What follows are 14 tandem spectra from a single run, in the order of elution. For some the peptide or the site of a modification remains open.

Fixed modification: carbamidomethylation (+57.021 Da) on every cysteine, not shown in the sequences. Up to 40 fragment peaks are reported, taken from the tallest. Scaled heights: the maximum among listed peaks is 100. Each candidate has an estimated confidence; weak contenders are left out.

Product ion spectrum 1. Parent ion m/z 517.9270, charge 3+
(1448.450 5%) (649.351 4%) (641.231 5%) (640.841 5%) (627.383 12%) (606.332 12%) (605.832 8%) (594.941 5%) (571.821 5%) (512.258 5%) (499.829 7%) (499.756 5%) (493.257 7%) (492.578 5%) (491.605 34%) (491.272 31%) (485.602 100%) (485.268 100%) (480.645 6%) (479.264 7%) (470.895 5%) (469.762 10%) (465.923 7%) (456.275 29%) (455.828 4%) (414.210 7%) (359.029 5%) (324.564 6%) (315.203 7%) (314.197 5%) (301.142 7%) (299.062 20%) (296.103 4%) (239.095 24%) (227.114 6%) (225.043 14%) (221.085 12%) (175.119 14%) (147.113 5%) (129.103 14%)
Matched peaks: y1 +R = 175.12 | y5 = 627.38 | y5 2+ = 314.20 | y7 2+ +QR = 456.28 | b5 = 641.23 | y10-H3PO4 2+ = 605.83 | b2-NH3 = 227.11 | b4-H3PO4 = 414.21 | p-H3PO4 3+ = 485.27 | p-H3PO4 3+ isotope = 485.60
Proposed sequence: SRS[Phospho]TEQRPLLER, likely or SRST[Phospho]EQRPLLER, long shot
Too few site-determining ions to place the modification firmly.

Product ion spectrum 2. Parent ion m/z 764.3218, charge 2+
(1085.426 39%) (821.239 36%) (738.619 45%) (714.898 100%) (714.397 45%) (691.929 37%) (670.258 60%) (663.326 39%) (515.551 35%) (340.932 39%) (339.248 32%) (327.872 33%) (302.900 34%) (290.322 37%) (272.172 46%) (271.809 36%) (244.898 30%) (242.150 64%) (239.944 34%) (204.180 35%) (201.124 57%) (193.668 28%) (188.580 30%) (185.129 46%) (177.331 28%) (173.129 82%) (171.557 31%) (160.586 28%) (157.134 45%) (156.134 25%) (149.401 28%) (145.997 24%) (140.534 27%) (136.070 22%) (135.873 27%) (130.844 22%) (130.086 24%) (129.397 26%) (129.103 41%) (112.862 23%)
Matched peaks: y2 +PR = 272.17 | y6 = 670.26 | y11 = 1085.43 | b2 +AL = 185.13 | a2 = 157.13
Proposed sequence: ALEEGDGSVSGSS[Phospho]PR, likely or ALEEGDGSVS[Phospho]GSSPR, long shot or ALEEGDGSVSGS[Phospho]SPR, long shot
Too few site-determining ions to place the modification firmly.

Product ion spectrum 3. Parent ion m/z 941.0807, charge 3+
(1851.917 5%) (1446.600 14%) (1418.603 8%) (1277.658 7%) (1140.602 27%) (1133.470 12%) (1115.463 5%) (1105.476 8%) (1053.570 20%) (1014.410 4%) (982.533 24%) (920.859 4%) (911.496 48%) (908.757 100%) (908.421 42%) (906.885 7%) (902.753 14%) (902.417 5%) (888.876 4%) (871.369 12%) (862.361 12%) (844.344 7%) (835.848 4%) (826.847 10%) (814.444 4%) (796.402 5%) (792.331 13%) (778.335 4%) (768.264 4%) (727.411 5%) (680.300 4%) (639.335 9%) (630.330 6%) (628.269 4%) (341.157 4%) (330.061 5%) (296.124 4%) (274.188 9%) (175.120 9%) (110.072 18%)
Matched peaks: y1 +R = 175.12 | y2 +V = 274.19 | y6 = 727.41 | y7 +S = 814.44 | y8 +P = 911.50 | y9 +A = 982.53 | y10 +A = 1053.57 | y11 +S = 1140.60 | y12 +H = 1277.66 | y12 2+ = 639.34 | y12-H2O 2+ = 630.33 | b3-H3PO4 = 341.16 | b6-H3PO4 = 628.27 | b8-H3PO4 = 844.34 | b11-H3PO4 = 1133.47 | b14-H3PO4 = 1446.60 | b15-H3PO4 2+ = 792.33 | b16-H3PO4 2+ = 835.85 | b17-H3PO4 2+ = 871.37 | b18-H3PO4 2+ = 906.89 | p-H3PO4 3+ = 908.42 | H immonium = 110.07 | p-H3PO4 3+ isotope = 908.76
Proposed sequence: S[Phospho]RDESASETSTPSEHSAAPSPQVEVR, long shot or SRDESASETST[Phospho]PSEHSAAPSPQVEVR, long shot or SRDESASETS[Phospho]TPSEHSAAPSPQVEVR, long shot or SRDES[Phospho]ASETSTPSEHSAAPSPQVEVR, long shot
Too few site-determining ions to place the modification firmly.

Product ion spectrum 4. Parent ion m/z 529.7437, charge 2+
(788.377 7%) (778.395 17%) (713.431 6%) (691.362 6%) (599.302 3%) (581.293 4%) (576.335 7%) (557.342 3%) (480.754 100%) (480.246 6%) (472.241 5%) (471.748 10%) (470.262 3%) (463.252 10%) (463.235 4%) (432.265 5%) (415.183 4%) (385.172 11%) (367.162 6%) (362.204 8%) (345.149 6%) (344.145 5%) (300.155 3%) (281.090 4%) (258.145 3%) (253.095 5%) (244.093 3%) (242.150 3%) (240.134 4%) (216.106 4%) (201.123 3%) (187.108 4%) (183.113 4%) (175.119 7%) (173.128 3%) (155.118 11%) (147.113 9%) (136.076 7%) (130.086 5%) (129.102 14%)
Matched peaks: y1 +K = 147.11 | y3 +SQ = 362.20 | y4 +T = 463.25 | y5 +L = 576.34 | y6 +D = 691.36 | y7 +S = 778.40 | b2 +S[Phospho]L = 281.09 | y1-H2O = 129.10 | y1-NH3 = 130.09 | y2-NH3 = 258.15 | b2-H3PO4 = 183.11 | b4-H3PO4 = 385.17 | b6-H3PO4 = 599.30 | a2 = 253.10 | p-H3PO4 2+ = 480.75 | internal-LS-CO = 173.13 | internal-LS = 201.12
Proposed sequence: S[Phospho]LSDLTSQK, near certain

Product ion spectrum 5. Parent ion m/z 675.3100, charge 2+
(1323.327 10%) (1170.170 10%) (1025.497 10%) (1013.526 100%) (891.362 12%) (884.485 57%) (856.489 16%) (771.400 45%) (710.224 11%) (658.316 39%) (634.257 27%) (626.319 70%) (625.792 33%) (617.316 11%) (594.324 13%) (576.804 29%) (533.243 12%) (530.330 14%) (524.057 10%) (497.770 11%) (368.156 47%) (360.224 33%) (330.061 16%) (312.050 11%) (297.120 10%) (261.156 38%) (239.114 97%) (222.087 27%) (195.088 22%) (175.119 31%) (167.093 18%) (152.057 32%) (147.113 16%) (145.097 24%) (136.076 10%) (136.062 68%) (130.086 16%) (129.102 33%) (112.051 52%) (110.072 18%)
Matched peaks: y1 +R = 175.12 | b2 +TH = 239.11 | b3 +E = 368.16 | b5 +IL = 594.32 | y6-H3PO4 = 658.32 | y7-H3PO4 = 771.40 | y8-H3PO4 = 884.49 | y9-H3PO4 = 1013.53 | p-H3PO4 2+ = 626.32 | H immonium = 110.07
Proposed sequence: THEILGS[Phospho]LEDR, near certain

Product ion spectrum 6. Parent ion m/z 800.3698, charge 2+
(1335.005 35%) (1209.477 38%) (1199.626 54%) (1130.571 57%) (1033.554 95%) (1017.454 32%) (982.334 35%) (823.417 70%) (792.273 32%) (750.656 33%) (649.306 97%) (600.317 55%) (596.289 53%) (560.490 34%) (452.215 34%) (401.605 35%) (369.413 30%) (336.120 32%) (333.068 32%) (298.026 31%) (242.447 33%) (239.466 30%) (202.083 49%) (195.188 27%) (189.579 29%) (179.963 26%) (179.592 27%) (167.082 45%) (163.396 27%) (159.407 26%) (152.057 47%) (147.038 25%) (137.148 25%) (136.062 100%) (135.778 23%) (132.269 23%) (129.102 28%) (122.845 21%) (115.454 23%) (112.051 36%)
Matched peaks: y6 = 596.29 | y8 +NL = 823.42 | y10 +PL = 1033.55 | y12 2+ +PS[Phospho] = 649.31 | b2 +SN = 202.08 | y1-H2O = 129.10 | y12-H3PO4 = 1199.63 | y12-H3PO4 2+ = 600.32
Proposed sequence: SNTPS[Phospho]PLNLSSTSSK, very likely

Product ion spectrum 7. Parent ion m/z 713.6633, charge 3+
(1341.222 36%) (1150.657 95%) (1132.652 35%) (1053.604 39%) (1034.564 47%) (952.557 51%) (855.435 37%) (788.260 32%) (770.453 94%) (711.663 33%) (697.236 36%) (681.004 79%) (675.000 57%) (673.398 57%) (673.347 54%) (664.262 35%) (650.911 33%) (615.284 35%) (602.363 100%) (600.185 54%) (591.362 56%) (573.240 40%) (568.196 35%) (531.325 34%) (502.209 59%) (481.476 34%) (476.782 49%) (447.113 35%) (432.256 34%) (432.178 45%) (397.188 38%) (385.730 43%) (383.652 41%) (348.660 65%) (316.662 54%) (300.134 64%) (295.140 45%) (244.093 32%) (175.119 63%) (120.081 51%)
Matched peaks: y1 +R = 175.12 | y4 +TVG = 432.26 | y5 +V = 531.33 | y6 +A = 602.36 | y7 +A = 673.40 | y8 +P = 770.45 | y8 2+ = 385.73 | y13 2+ = 673.35 | b4 = 600.19 | b5 +P = 697.24 | y10-H3PO4 = 952.56 | y10-H3PO4 2+ = 476.78 | y11-H3PO4 = 1053.60 | y12-H3PO4 = 1150.66 | b4-H3PO4 = 502.21 | b5-H3PO4 2+ = 300.13 | b6-H3PO4 2+ = 348.66 | b7-H3PO4 2+ = 397.19 | p-H3PO4 3+ = 681.00
Proposed sequence: M[Oxidation]DRT[Phospho]PPPPTLS[Phospho]PAAVTVGR, near certain

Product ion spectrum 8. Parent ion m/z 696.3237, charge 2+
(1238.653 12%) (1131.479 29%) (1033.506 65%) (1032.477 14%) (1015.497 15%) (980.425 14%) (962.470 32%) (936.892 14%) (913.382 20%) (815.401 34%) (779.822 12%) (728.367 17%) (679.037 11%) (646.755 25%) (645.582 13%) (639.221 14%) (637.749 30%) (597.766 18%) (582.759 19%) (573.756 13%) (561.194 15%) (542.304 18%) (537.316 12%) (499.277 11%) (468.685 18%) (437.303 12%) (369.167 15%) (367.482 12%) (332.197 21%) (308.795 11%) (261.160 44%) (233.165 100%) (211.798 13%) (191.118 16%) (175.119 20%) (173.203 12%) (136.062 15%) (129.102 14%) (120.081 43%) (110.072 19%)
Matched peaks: y1 +R = 175.12 | y8 = 913.38 | y10 +AF = 1131.48 | b2 +FI = 261.16 | b3 +A = 332.20 | y5-H3PO4 = 542.30 | y7-H3PO4 = 728.37 | y8-H3PO4 = 815.40 | y9-H3PO4 = 962.47 | y10-H3PO4 = 1033.51 | a2 = 233.17 | F immonium = 120.08
Proposed sequence: FIAFSGEGQS[Phospho]LR, near certain

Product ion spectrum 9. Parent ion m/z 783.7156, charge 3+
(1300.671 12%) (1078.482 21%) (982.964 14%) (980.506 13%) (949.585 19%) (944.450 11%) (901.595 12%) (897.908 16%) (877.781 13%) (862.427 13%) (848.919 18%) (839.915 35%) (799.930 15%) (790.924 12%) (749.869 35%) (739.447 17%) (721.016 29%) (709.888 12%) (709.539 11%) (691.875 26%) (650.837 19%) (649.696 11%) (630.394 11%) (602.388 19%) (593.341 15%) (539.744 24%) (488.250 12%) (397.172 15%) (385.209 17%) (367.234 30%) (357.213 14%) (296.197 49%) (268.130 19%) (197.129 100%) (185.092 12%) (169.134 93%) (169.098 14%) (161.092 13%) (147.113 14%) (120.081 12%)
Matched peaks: y1 +K = 147.11 | y5 = 602.39 | y6 +H = 739.45 | y8 +PL = 949.59 | y11 +PSS[Phospho] = 1300.67 | y11 2+ = 650.84 | y15 2+ = 897.91 | y17 2+ +VA = 982.96 | y19 3+ +PV = 721.02 | b4 = 385.21 | y13-H3PO4 2+ = 749.87 | y15-H3PO4 2+ = 848.92 | b3-H2O = 268.13 | a2 = 161.09 | a4 = 357.21 | internal-PVV = 296.20 | internal-PVVA = 367.23
Proposed sequence: TSPVVAPTS[Phospho]EPSS[Phospho]PLHTQLLK, likely or TSPVVAPT[Phospho]SEPSS[Phospho]PLHTQLLK, long shot or TSPVVAPTS[Phospho]EPS[Phospho]SPLHTQLLK, long shot
Too few site-determining ions to place the modification firmly.

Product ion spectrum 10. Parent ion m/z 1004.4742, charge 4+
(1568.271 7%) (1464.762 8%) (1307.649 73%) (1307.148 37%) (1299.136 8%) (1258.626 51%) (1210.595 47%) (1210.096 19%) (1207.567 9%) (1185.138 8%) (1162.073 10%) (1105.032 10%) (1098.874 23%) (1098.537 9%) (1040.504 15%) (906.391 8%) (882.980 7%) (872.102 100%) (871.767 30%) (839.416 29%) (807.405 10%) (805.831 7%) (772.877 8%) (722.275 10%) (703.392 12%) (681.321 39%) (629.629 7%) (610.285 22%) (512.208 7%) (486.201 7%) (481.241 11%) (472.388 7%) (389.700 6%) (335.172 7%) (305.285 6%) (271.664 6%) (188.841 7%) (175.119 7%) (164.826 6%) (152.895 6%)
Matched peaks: y1 +R = 175.12 | y6 = 703.39 | y20 2+ = 1040.50 | y21 2+ +E = 1105.03 | y23 2+ +PL = 1210.10 | y24 2+ +P = 1258.63 | y24 3+ = 839.42 | y25 2+ +P = 1307.15 | y25 3+ = 871.77 | y32 3+ = 1098.54 | b6 = 722.28 | internal-PPSAQ = 481.24 | internal-PPSAQE = 610.29 | y32 3+ isotope = 1098.87 | y23 2+ isotope = 1210.60 | y25 2+ isotope = 1307.65
Proposed sequence: EQTS[Phospho]PVPPSAQEAPPPLESPRPPGPPATSGCDLAGTWR, toss-up or EQT[Phospho]SPVPPSAQEAPPPLESPRPPGPPATSGCDLAGTWR, long shot
Too few site-determining ions to place the modification firmly.

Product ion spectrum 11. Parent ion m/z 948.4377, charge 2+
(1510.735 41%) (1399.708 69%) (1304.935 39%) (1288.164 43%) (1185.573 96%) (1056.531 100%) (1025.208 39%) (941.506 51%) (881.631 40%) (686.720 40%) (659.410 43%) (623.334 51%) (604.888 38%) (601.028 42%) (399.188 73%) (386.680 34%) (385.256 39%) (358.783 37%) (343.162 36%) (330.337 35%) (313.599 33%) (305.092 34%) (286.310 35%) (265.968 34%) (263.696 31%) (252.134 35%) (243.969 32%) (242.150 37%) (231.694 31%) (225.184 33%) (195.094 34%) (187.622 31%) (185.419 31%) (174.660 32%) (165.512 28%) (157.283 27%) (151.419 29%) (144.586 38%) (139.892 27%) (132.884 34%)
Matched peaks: y3 +PLR = 385.26 | y8 = 941.51 | y9 +D = 1056.53 | y10 +E = 1185.57 | y12 +TL = 1399.71 | y13-H2O = 1510.74 | b4-H3PO4 = 399.19
Proposed sequence: S[Phospho]SLETLEDIEENAPLR, likely or SS[Phospho]LETLEDIEENAPLR, long shot
Too few site-determining ions to place the modification firmly.

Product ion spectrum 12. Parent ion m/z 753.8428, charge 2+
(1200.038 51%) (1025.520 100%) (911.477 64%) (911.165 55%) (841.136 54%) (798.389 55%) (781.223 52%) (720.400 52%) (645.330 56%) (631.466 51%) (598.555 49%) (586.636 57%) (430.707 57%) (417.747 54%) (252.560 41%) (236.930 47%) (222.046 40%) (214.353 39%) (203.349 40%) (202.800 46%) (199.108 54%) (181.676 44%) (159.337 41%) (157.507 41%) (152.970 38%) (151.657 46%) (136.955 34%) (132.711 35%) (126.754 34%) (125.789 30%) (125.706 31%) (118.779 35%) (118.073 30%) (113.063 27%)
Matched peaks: y7 = 798.39 | y8 +L = 911.48 | y9 +N = 1025.52
Proposed sequence: GSS[Phospho]GLNLGNFFASR, toss-up or GS[Phospho]SGLNLGNFFASR, long shot
Too few site-determining ions to place the modification firmly.

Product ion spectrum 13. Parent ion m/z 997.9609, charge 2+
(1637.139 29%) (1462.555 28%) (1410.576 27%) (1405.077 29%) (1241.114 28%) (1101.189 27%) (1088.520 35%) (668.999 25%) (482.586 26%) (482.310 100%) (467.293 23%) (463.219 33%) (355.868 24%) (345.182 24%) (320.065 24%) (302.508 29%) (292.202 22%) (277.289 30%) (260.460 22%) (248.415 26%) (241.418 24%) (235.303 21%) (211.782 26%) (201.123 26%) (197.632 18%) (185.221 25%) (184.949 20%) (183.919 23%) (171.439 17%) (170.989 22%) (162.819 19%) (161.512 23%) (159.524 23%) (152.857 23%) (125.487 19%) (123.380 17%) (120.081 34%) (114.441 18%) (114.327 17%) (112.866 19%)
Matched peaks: y4 = 482.31 | y10 = 1088.52 | b4 = 463.22 | a2 = 201.12 | F immonium = 120.08
Proposed sequence: DLFSLDSEGPSPTS[Phospho]PPLR, long shot or DLFSLDSEGPS[Phospho]PTSPPLR, long shot
Too few site-determining ions to place the modification firmly.

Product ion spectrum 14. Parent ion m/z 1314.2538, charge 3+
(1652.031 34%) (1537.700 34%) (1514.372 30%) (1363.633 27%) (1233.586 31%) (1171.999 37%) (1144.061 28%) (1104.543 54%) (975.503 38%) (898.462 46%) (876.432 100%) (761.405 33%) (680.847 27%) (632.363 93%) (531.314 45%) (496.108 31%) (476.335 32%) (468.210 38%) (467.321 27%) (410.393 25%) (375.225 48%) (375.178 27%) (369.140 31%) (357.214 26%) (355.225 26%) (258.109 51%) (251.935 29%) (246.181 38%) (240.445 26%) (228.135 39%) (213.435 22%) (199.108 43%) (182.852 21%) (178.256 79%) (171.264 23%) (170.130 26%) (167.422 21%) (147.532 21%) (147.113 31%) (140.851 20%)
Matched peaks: y1 +K = 147.11 | y2 +V = 246.18 | y3 +E = 375.23 | y5 +GV = 531.31 | y6 +T = 632.36 | y7 +E = 761.41 | y8 +D = 876.43 | y9 +V = 975.50 | y10 +E = 1104.54 | y11 +E = 1233.59 | b2 +VQ = 228.14 | b9 = 898.46 | y3-H2O = 357.21 | b5-NH3 = 468.21 | internal-PT = 199.11 | internal-QE = 258.11
Proposed sequence: VQGEAVSNIQENTQT[Phospho]PTVQEESEEEEVDETGVEVK, toss-up or VQGEAVSNIQENTQTPTVQEES[Phospho]EEEEVDETGVEVK, long shot or VQGEAVSNIQENTQTPT[Phospho]VQEESEEEEVDETGVEVK, long shot or VQGEAVSNIQENT[Phospho]QTPTVQEESEEEEVDETGVEVK, long shot
Too few site-determining ions to place the modification firmly.

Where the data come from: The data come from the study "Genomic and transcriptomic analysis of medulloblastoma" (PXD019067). The sample was obtained from Mus musculus. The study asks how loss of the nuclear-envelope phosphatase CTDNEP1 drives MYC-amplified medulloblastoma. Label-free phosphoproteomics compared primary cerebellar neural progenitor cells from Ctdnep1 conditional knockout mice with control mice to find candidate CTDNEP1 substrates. Primary cerebellar neural progenitor cells, trypsin digestion, phosphopeptide analysis; nano-LC (EASY-nLC 1200, PepMap C18, 260 min gradient) on Orbitrap Fusion Lumos, data-dependent HCD MS/MS, label-free; PEAKS Studio 8.5. Experimental condition: material: cerebellar neural progenitor cells (primary culture); extract: phosphopeptides. Digested with trypsin.